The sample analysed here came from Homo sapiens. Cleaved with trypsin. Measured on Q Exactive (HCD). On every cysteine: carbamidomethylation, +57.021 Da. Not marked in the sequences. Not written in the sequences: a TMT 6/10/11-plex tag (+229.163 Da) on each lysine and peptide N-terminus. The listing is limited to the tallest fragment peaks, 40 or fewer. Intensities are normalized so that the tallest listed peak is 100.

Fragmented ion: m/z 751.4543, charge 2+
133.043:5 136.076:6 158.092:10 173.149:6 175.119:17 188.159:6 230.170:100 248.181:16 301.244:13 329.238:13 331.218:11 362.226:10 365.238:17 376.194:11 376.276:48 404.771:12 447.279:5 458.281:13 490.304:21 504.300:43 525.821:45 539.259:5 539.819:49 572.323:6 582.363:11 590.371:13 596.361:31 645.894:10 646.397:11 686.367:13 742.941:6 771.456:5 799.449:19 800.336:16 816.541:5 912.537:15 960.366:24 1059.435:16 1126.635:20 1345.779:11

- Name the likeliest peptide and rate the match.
  VENNLIVDK (prob. 0.99)

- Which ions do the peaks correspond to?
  [(230.170, "whole tag"), (301.244, "a1"), (329.238, "b1"), (376.276, "y1"), (458.281, "b2"), (572.323, "b3"), (590.371, "y3"), (686.367, "b4"), (742.941, "precursor-NH3++"), (771.456, "a5"), (799.449, "b5"), (816.541, "y5"), (912.537, "b6"), (1126.635, "b8")]

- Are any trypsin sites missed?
  None present.

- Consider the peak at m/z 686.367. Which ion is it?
  The peak at m/z 686.367 belongs to b4, i.e. the first 4 residues (VENN), charge 1+.